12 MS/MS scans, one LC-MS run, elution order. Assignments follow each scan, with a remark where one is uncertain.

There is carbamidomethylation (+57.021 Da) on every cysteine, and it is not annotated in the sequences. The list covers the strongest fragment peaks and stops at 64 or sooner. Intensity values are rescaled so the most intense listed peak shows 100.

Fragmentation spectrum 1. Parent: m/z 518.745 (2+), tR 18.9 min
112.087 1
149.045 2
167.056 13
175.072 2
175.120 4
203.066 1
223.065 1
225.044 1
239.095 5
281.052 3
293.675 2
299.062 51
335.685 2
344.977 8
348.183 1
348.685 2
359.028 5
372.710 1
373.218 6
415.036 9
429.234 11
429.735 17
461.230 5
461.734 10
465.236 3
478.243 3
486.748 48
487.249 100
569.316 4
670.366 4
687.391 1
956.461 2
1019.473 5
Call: DSM[Oxidation]TGRPTR - 90%
PTMs: oxidation on M3 | Monoisotopic mass: 1035.4767 Da | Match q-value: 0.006 | Protein: Cytosol aminopeptidase (loopin-1, Q7K2S9) | Measured neutral mass: 1035.475 Da
Ion assignments:
175.120: y1
373.218: y3
293.675: y5 2+
687.391: y6
461.230: y8 2+
203.066: b2
569.316: y5-NH3
670.366: y6-NH3
335.685: y6-NH3 2+
429.234: y8-CH4SO 2+
175.072: a2
486.748: precursor-CH4SO 2+
112.087: imm R-NH3

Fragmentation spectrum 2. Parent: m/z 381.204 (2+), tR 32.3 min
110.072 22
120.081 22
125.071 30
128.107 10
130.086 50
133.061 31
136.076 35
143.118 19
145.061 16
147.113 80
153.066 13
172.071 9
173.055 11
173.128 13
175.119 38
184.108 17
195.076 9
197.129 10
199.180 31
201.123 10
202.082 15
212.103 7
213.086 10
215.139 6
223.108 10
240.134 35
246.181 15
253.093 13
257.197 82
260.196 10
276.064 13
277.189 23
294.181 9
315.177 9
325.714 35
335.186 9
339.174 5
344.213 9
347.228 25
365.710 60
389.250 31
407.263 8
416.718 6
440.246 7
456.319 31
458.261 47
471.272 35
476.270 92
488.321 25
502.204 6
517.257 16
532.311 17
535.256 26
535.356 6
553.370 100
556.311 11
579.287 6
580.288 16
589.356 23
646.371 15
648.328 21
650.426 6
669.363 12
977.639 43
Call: DGIETVK - 98%
PTMs: none | Monoisotopic mass: 760.3967 Da | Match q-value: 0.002 | Measured neutral mass: 760.393 Da
Ion assignments:
147.113: y1
246.181: y2
347.228: y3
476.270: y4
589.356: y5
646.371: y6
173.055: b2
130.086: y1-NH3
458.261: y4-H2O
315.177: y6-NH3 2+
145.061: a2

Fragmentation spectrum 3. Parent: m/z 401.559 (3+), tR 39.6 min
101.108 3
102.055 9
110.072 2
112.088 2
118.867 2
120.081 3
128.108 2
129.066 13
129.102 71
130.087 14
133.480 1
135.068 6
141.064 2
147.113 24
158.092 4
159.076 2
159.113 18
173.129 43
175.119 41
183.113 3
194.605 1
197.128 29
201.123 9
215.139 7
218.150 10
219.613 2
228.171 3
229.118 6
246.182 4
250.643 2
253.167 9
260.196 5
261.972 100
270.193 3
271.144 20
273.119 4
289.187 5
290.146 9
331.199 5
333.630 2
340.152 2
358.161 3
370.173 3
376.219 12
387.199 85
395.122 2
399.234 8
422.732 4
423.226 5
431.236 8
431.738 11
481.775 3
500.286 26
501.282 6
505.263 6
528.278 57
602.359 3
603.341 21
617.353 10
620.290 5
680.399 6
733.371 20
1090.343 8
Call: EIVKLDESAAK - 99%
PTMs: none | Monoisotopic mass: 1201.6554 Da | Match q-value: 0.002 | Protein: Dynein axonemal heavy chain 7 (Dhc36C, A0A6H2EJG3) | Measured neutral mass: 1201.655 Da
Ion assignments:
147.113: y1
218.150: y2
289.187: y3
376.219: y4
505.263: y5
620.290: y6
733.371: y7
431.236: y8 2+
129.102: y1-H2O
130.087: y1-NH3
201.123: y2-NH3
680.399: b6-H2O
102.055: a1
215.139: a2
101.108: imm K

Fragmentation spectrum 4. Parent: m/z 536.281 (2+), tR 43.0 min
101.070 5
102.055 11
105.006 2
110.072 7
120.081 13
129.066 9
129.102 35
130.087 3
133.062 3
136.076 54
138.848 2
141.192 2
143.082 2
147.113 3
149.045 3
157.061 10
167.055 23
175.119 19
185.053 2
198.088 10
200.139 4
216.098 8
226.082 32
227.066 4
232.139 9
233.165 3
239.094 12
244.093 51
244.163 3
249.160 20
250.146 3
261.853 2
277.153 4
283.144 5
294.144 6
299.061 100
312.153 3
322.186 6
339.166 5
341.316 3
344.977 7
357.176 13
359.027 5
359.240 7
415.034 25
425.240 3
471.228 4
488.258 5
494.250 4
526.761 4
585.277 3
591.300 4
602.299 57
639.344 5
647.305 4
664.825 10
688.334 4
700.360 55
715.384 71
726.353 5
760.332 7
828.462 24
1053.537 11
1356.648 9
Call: QDLPPPGGYK - 35%
Measured neutral mass: 1070.547 Da
Ion assignments:
147.113: y1
715.384: y7
828.462: y8
244.093: b2
357.176: b3
129.102: y1-H2O
130.087: y1-NH3
226.082: b2-H2O
227.066: b2-NH3
339.166: b3-H2O
688.334: b7-NH3
101.070: a1
216.098: a2
136.076: imm Y

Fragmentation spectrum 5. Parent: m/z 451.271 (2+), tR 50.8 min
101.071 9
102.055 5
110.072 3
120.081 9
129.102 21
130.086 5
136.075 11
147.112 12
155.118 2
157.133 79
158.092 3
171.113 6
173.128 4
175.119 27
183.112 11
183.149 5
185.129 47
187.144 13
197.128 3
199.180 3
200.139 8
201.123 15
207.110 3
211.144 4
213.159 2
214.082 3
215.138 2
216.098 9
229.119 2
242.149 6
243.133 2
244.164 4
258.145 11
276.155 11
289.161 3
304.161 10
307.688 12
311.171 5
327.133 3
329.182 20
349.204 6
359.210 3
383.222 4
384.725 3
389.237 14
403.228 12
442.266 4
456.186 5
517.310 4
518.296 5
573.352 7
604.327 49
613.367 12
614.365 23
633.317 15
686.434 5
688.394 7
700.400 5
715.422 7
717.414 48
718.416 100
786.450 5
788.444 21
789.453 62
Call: LALSQLEK - 90%
PTMs: none | Monoisotopic mass: 900.5280 Da | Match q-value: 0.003 | Measured neutral mass: 900.527 Da
Ion assignments:
147.112: y1
276.155: y2
389.237: y3
604.327: y5
717.414: y6
359.210: y6 2+
788.444: y7
185.129: b2
129.102: y1-H2O
130.086: y1-NH3
258.145: y2-H2O
157.133: a2
442.266: precursor-H2O 2+
311.171: int. LSQ-H2O
329.182: int. LSQ
101.071: imm Q
102.055: imm E

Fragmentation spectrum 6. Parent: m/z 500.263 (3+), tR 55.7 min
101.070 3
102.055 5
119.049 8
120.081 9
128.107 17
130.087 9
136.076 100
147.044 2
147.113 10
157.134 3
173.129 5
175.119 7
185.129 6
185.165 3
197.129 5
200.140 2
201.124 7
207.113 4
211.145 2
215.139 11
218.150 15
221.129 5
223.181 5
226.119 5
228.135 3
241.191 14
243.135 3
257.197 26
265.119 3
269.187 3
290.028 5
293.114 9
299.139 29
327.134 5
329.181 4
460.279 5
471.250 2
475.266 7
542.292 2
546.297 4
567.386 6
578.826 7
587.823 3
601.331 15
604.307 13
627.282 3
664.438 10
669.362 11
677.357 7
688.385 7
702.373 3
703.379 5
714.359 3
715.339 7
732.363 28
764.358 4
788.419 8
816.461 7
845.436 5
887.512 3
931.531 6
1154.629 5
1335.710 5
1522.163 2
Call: YYELNKDIIEAK - 90%
PTMs: none | Monoisotopic mass: 1497.7715 Da | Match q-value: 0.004 | Measured neutral mass: 1497.767 Da
Ion assignments:
147.113: y1
218.150: y2
460.279: y4
688.385: y6
1335.710: y11
327.134: b2
130.087: y1-NH3
200.140: y2-H2O
201.124: y2-NH3
329.181: y3-H2O
1154.629: y10-H2O
299.139: a2
102.055: imm E
136.076: imm Y

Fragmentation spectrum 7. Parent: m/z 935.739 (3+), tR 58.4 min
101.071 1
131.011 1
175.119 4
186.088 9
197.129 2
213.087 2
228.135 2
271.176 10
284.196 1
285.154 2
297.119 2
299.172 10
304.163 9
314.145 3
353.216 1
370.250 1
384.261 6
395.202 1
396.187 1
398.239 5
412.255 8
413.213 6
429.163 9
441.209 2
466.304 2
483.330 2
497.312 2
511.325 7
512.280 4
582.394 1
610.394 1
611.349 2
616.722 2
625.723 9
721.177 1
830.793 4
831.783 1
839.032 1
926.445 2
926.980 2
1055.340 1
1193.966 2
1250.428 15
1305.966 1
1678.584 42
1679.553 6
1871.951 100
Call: unassigned
Measured neutral mass: 2804.195 Da

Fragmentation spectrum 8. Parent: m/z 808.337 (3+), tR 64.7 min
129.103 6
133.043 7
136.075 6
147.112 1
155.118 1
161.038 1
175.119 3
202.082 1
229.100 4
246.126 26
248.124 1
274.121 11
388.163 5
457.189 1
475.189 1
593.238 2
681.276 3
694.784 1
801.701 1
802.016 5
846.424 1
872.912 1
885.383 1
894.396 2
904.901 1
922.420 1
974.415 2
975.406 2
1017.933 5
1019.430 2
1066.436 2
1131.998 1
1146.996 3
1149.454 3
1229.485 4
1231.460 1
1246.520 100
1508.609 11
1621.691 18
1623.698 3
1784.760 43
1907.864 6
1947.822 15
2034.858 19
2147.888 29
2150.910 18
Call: unknown
Measured neutral mass: 2421.989 Da

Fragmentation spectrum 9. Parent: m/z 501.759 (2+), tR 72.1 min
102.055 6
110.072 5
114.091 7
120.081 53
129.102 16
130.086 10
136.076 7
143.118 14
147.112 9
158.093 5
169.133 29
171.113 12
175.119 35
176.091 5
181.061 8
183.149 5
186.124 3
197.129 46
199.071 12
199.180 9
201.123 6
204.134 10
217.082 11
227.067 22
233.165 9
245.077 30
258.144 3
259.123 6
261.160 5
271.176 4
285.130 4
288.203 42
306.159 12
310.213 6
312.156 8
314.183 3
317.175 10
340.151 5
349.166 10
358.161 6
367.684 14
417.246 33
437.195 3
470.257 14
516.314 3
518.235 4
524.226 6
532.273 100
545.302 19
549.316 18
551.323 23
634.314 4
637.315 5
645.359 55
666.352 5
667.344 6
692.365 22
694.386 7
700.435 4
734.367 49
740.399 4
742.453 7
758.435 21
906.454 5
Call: EDLLDELR - 98%
PTMs: none | Monoisotopic mass: 1001.5029 Da | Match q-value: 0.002 | Protein: asparaginase (Dmel\CG8526, Q9VH61) | Measured neutral mass: 1001.503 Da
Ion assignments:
175.119: y1
288.203: y2
417.246: y3
532.273: y4
645.359: y5
758.435: y6
245.077: b2
358.161: b3
158.093: y1-NH3
271.176: y2-NH3
227.067: b2-H2O
340.151: b3-H2O
102.055: a1
217.082: a2

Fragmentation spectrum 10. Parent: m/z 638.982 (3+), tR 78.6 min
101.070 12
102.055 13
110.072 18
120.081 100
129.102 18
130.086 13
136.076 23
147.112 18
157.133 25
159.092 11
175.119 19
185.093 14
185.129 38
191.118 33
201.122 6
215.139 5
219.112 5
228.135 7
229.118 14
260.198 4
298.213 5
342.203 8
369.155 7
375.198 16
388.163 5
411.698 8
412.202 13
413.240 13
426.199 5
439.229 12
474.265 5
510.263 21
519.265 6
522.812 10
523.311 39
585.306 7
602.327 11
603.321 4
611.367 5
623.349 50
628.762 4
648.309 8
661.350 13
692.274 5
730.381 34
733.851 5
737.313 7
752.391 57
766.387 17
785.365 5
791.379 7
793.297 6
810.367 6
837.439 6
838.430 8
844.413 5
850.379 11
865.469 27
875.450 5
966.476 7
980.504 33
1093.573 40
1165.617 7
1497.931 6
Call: DPQMAHGIVEATEFLEK - 85%
PTMs: none | Monoisotopic mass: 1913.9193 Da | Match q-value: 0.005 | Protein: GH11924p (Dmel\CG13326, Q7JYM7) | Measured neutral mass: 1913.924 Da
Ion assignments:
147.112: y1
766.387: y6
837.439: y7
966.476: y8
737.313: b7
369.155: b7 2+
850.379: b8
129.102: y1-H2O
130.086: y1-NH3
185.093: a2
342.203: int. IVE
413.240: int. IVEA
101.070: imm Q
102.055: imm E
110.072: imm H
120.081: imm F

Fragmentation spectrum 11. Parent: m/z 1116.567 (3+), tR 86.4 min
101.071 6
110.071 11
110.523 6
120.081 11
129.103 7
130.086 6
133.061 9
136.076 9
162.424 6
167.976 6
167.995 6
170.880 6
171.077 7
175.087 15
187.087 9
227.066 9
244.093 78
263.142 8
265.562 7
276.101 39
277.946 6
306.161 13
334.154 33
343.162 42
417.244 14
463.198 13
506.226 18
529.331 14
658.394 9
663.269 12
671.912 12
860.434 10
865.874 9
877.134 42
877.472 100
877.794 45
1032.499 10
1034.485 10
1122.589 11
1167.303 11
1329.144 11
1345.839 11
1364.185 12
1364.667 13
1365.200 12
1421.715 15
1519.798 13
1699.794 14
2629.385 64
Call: no peptide assigned
Measured neutral mass: 3346.679 Da

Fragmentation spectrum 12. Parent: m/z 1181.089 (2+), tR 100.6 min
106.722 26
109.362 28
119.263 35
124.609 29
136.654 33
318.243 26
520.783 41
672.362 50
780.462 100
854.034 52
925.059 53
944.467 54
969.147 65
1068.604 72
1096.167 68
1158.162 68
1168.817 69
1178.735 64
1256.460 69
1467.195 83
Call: unassigned
Measured neutral mass: 2360.163 Da

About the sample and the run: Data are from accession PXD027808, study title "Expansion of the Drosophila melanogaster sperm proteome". Sample species: Drosophila melanogaster. Proteomic analysis of sperm isolated from seminal vesicles of Drosophila melanogaster males to expand the sperm proteome. Sperm came from 7-day-old virgin and mated males, about 300 males pooled per replicate, with two biological replicates per condition planned. Conditions of this sample: strain: w1118; material: sperm from seminal vesicles; time: 7 days old; medium: cornmeal medium. Enzymatic digestion was performed using trypsin. Acquisition instrument: Q Exactive.